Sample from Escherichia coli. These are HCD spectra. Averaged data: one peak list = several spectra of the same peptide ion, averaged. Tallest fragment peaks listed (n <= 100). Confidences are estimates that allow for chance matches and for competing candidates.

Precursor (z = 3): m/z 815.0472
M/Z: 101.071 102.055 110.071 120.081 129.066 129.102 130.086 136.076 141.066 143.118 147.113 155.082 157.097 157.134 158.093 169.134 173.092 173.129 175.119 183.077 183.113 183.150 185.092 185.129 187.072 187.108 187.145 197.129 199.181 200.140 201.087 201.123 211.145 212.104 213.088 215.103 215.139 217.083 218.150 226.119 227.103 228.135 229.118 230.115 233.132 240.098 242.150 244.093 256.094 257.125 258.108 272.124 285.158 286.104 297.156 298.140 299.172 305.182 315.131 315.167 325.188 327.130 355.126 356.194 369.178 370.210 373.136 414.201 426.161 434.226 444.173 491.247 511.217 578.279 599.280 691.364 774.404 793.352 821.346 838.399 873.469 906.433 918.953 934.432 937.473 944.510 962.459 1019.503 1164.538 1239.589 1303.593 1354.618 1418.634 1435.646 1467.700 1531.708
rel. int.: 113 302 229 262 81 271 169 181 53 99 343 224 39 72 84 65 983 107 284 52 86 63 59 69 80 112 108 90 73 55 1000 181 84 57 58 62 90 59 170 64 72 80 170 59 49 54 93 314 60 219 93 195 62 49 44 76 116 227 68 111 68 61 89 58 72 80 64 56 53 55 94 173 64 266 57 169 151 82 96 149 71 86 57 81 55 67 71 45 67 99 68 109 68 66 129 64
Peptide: AEAGDVANAILDGTDAVM[Oxidation]LSGESAK + a sodium ion in place of a proton (+21.982 Da) (site open) 99%
Labelled peaks: b2 (201.087), a2 (173.092), y1 (147.113), internal AGD (244.093), E immonium (102.055), y1-18 (129.102), y6 (578.279), y3 (305.182), internal ANA (257.125), b3 (272.124), y2-17 (201.123), y5 (491.247), y2 (218.150), y1-17 (130.086), y7 (691.364), y8-64 (774.404), y8 (838.399), y15-64 (1467.700), internal NAI (299.172), y14-64 (1354.618), y13-64 (1239.589), b5 (444.173), internal EAG (258.108), y18-18^2 (906.433), internal ANAI (370.210), y9-64 (873.469), y13 (1303.593), y10-64 (944.510), b15 (1435.646), y15 (1531.708), internal EAGD (373.136), internal VAN (285.158), internal VANA (356.194), y4 (434.226), y9 (937.473), y2-18 (200.140), internal EAG-18 (240.098), b5-18 (426.161), b2-18 (183.077)